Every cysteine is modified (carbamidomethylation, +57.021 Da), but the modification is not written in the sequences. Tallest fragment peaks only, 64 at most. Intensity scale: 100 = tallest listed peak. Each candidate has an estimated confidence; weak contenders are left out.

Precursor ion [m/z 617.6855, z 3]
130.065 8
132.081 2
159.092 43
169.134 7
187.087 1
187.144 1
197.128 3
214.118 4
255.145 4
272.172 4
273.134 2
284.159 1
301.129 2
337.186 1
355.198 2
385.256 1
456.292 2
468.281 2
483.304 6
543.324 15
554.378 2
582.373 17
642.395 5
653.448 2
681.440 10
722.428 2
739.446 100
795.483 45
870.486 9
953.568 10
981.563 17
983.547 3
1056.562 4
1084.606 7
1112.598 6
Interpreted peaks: 272.172 [y2], 385.256 [y3], 456.292 [y4], 543.324 [y5], 642.395 [y6], 739.446 [y7], 870.486 [y8], 1056.562 [y9], 483.304 [b5], 582.373 [b6], 681.440 [b7], 795.483 [b8], 981.563 [b9], 1112.598 [b10], 255.145 [y2-NH3], 554.378 [a6], 653.448 [a7], 953.568 [a9], 1084.606 [a10], 169.134 [PV-CO internal], 197.128 [PV internal], 214.118 [VN internal], 273.134 [NW-CO internal], 284.159 [PVS internal], 301.129 [NW internal], 355.198 [PVSA internal], 468.281 [PVSAL internal], 159.092 [imm. W]
Top candidate: RVAGVVVNWMPVSALPR (99%)
Modified residues: none; Elemental formula: C84H139N25O20S; Monoisotopic mass: 1850.0349 Da; Precursor mass error: -0.1 ppm; Cleavages seen: 11 of 16; Precursor neutral mass: 1850.035 Da

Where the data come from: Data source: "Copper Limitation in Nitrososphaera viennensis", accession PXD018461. Origin (species): Nitrososphaera viennensis EN76. Recorded for this sample: strain: EN76; material: cells; treatment: copper limitation (TETA chelator); time: 13 days; extract: TRIzol protein extract. Digest: trypsin. The experiment used Q Exactive Plus as its mass spectrometer. Fragments with a clear isotope pattern were recalculated as singly charged ions.